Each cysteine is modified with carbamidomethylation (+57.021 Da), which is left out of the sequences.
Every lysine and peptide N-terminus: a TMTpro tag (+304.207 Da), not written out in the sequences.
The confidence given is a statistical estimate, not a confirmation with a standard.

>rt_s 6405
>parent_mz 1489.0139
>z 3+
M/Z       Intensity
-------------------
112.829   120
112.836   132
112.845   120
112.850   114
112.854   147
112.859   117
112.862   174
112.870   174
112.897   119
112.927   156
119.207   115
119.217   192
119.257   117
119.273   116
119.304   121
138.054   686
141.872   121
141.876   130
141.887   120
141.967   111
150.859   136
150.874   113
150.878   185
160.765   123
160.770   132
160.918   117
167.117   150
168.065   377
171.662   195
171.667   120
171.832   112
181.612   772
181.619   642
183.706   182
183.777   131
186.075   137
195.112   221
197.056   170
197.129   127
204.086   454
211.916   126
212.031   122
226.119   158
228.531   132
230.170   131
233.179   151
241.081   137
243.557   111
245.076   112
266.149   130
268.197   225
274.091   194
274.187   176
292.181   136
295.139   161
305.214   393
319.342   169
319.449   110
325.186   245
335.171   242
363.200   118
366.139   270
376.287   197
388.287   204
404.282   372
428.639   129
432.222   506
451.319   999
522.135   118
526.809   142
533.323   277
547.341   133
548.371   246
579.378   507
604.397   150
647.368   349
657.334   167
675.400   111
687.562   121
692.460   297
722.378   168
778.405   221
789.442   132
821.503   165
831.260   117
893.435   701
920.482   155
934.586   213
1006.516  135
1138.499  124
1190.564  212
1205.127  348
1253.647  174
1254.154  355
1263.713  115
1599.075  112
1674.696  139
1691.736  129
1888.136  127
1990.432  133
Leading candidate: VENMDIS[Phospho]DEEEGGAPPP[Oxidation]GS[Phospho]PQVLEEDEAELELQK [leaning]
Precursor neutral mass: 4464.020 Da
Peak labels:
- 226.119: internal-GAP
- 266.149: internal-APP
- 305.214: whole tag
- 325.186: internal-PQV
- 376.287: a1
- 404.282: b1
- 451.319: y1
- 533.323: b2
- 579.378: y2
- 647.368: b3
- 692.460: y3
- 778.405: b4
- 821.503: y4
- 893.435: b5
- 934.586: y5
- 1006.516: b6
- 1190.564: b8-H3PO4
- 1263.713: y8
- 1691.736: b13-H3PO4

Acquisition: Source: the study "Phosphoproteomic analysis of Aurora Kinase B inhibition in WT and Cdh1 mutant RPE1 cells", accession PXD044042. The biological material was derived from Homo sapiens. Sample details: strain: RPE1; material: cells; tmt mix: wild type and Cdh1 mutant, barasertib and untreated. Digestion enzyme: trypsin. The instrument was Orbitrap Eclipse, and the fragmentation method was HCD.